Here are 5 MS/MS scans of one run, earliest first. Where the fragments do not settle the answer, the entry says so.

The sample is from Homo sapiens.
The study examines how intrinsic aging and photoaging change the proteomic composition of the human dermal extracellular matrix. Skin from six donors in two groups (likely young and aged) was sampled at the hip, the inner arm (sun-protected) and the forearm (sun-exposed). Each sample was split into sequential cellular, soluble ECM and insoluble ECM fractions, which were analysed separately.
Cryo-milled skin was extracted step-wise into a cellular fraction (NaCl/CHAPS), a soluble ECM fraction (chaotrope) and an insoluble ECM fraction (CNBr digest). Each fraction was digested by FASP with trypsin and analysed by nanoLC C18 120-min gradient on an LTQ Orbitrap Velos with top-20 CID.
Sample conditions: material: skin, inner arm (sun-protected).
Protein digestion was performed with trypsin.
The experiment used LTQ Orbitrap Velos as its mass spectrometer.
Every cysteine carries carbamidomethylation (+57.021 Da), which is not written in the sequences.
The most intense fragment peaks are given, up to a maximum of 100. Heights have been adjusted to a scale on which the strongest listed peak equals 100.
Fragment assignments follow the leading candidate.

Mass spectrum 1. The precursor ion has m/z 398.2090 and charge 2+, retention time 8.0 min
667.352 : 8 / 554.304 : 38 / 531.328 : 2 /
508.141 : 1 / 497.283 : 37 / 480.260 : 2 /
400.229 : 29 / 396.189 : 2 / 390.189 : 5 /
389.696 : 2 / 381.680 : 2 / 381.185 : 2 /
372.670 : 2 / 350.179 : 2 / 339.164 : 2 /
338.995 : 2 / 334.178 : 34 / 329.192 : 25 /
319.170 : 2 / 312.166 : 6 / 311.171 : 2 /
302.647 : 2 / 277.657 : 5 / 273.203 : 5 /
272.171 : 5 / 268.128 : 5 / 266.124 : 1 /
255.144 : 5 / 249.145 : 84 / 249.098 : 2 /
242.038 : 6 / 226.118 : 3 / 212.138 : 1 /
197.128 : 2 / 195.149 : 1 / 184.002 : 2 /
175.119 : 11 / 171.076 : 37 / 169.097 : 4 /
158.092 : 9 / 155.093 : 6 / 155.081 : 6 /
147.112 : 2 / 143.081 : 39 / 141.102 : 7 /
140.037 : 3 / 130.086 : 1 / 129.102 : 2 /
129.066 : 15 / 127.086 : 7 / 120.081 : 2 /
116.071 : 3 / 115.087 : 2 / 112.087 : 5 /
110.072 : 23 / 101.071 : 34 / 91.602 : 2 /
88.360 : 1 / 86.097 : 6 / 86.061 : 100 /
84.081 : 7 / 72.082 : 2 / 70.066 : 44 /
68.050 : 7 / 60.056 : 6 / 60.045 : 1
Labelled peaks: none
Possible identities: none found

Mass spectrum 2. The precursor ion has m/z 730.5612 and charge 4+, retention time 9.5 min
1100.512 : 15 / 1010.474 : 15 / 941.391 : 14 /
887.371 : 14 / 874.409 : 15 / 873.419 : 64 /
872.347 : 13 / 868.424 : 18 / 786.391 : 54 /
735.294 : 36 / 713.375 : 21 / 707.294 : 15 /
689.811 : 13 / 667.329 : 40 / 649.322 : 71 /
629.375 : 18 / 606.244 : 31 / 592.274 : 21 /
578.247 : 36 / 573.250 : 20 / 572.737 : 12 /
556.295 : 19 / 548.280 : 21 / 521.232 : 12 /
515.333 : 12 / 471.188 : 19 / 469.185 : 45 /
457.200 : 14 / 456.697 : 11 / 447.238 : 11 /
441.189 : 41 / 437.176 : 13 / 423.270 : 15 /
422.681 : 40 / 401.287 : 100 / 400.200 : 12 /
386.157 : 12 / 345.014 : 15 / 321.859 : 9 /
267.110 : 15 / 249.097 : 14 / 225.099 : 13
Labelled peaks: 649.32 [y6] | 873.42 [y8] | 786.39 [y7] | 469.19 [b4] | 441.19 [a4] | 578.25 [a5] | 735.29 [b6] | 606.24 [b5] | 548.28 [y5] | 471.19 [b8-H2O^2+] | 1010.47 [y9] | 707.29 [a6] | 872.35 [b7] | 689.81 [y13^2+] | 447.24 [y4]
Possible identities:
1) (pyro)-QGYHHEHSVDSSGHSGSHHSHTTSQGR: 90%

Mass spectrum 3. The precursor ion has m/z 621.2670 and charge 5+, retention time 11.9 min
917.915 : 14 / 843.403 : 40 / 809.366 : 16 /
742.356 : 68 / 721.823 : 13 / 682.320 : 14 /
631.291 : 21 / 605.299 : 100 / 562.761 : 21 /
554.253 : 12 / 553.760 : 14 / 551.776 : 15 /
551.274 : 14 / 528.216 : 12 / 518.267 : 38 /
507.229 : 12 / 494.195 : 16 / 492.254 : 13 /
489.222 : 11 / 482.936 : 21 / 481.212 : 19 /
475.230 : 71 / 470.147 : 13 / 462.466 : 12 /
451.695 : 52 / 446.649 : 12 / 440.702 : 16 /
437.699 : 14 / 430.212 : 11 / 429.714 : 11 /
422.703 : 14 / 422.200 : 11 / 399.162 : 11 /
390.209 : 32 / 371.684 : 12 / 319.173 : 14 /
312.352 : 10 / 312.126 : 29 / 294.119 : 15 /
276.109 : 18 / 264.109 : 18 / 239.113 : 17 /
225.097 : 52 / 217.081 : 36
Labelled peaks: 605.30 [y6] | 742.36 [y7] | 225.10 [SH internal] | 843.40 [y8] | 518.27 [y5] | 217.08 [SE internal] | 390.21 [y4] | 312.13 [b3] | 562.76 [y11^2+] | 631.29 [y12^2+] | 239.11 [TH internal] | 809.37 [y16^2+] | 294.12 [b3-H2O] | 319.17 [y3] | 553.76 [y11-H2O^2+] | 721.82 [y14-NH3^2+] | 371.68 [y7^2+] | 554.25 [y11-NH3^2+] | 399.16 [b4]
Possible identities:
1) SSHSESSDSEVHSEASPTHSGHTHSQAGSR: 90%

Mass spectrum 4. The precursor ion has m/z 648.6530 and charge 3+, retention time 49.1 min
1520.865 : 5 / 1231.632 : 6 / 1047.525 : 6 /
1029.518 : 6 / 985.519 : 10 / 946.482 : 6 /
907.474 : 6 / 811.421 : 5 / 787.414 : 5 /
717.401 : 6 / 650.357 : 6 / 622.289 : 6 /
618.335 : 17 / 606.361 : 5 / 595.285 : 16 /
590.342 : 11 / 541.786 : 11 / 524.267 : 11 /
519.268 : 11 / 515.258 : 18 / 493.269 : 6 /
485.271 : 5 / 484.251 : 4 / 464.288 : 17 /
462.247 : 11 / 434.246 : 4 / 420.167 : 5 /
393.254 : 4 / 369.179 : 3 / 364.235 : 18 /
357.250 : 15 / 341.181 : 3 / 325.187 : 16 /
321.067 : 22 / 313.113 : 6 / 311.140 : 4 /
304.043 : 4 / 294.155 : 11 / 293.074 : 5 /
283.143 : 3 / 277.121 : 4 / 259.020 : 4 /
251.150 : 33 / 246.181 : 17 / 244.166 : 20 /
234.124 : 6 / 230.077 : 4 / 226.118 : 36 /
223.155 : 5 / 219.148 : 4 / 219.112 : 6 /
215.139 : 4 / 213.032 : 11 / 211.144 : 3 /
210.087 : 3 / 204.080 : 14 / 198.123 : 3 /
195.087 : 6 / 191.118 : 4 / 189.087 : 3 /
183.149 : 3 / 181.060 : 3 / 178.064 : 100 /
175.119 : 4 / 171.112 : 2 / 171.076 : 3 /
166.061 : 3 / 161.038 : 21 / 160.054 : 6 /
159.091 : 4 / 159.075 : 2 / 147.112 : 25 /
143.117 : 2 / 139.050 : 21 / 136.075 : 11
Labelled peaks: 147.11 [y1] | 321.07 [b2] | 464.29 [y4] | 246.18 [y2] | 907.47 [y8] | 650.36 [y12^2+] | 420.17 [b7^2+] | 293.07 [a2] | 393.25 [y3]
Possible identities:
1) CCPQVHGVVNDTIAFVK: 90%

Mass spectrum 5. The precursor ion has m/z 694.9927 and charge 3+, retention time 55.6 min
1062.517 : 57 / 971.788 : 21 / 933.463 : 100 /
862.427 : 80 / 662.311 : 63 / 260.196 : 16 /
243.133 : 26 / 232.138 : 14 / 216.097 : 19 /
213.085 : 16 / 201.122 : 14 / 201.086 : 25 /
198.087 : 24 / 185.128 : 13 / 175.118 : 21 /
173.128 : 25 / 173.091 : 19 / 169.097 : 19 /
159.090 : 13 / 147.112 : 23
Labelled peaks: none
Possible identities: unassigned